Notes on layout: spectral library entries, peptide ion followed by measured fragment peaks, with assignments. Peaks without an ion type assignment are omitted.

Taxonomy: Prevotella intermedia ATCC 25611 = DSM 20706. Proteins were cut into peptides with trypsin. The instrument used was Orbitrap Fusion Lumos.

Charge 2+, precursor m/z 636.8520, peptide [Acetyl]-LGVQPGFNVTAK
<peaks>
101.071 / 9 "imm Q"
128.107 / 7 "a1"
129.102 / 3 "y1-H2O"
147.113 / 2 "y1"
157.097 / 2 "int(GV)"
185.128 / 5 "a2"
195.113 / 29 "b2-H2O"
201.123 / 2 "y2-NH3"
213.124 / 49 "b2"
218.150 / 2 "y2"
228.135 / 3 "int(VQ)"
284.197 / 8 "a3"
285.156 / 2 "int(GVQ)"
294.182 / 7 "b3-H2O"
312.192 / 14 "b3"
319.198 / 6 "y3"
416.193 / 5 "int(PGFN)"
417.230 / 5 "y8++"
418.267 / 3 "y4"
440.251 / 4 "b4"
472.254 / 13 "y9-H2O++"
515.262 / 10 "int(PGFNV)"
532.310 / 6 "y5"
616.309 / 3 "int(PGFNVT)"
679.378 / 3 "y6"
736.399 / 9 "y7"
815.441 / 3 "y8-H2O"
816.432 / 3 "y8-NH3"
833.452 / 100 "y8"
943.500 / 4 "y9-H2O"
944.486 / 14 "y9-NH3"
961.510 / 4 "y9"
1117.600 / 2 "y11"
</peaks>
P(correct): 85%